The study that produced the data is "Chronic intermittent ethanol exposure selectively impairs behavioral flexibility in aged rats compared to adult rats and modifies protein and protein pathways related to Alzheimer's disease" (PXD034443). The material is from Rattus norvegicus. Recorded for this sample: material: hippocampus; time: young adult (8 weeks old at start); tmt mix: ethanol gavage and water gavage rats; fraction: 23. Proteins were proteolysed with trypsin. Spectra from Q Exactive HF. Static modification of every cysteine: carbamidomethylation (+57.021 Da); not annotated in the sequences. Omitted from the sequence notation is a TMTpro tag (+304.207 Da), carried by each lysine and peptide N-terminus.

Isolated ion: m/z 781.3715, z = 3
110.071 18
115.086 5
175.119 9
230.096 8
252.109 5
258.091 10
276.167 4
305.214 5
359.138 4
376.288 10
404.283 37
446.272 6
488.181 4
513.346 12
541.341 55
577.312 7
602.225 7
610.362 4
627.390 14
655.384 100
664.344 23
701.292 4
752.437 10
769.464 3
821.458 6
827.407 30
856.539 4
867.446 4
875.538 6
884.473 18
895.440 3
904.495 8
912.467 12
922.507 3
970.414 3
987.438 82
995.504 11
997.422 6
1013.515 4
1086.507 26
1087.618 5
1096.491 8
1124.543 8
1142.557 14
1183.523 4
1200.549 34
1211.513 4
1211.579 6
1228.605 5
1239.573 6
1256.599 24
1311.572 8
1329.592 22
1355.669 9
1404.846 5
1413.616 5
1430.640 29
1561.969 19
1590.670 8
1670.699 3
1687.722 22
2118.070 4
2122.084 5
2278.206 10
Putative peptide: VHNPCTENVCYSMAVTR (prob. 99%)
Molecular formula: C91[13C]7H157N27[15N]2O31S3
Calculated monoisotopic mass: 2341.0938 Da
Explained intensity: 87%
Protein: Signal-induced proliferation-associated 1 like 3 (Sipa1l3, F1LYG2)
Position in protein: 747-763
Taxon: Rattus norvegicus
Neutral mass: 2341.093 Da
Order not fixed by the main ion series: A14-V15
Ion assignments: 110.071 = immonium H, 175.119 = y1, 230.096 = internal-PC-28, 252.109 = internal-HN, 258.091 = internal-PC, 276.167 = y2, 305.214 = whole tag, 359.138 = internal-PCT, 376.288 = a1, 404.283 = b1, 446.272 = y4, 488.181 = internal-PCTE, 513.346 = a2, 541.341 = b2, 577.312 = y5, 602.225 = internal-PCTEN, 627.390 = a3, 655.384 = b3, 664.344 = y6, 701.292 = internal-PCTENV, 752.437 = b4, 827.407 = y7, 884.473 = a5, 895.440 = b5-17, 912.467 = b5, 970.414 = y8-17, 987.438 = y8, 995.504 = b6-18, 1013.515 = b6, 1086.507 = y9, 1124.543 = b7-18, 1142.557 = b7, 1183.523 = y10-17, 1200.549 = y10, 1228.605 = a8, 1239.573 = b8-17, 1256.599 = b8, 1311.572 = y11-18, 1329.592 = y11, 1355.669 = b9, 1413.616 = y12-17, 1430.640 = y12, 1590.670 = y13, 1670.699 = y14-17, 1687.722 = y14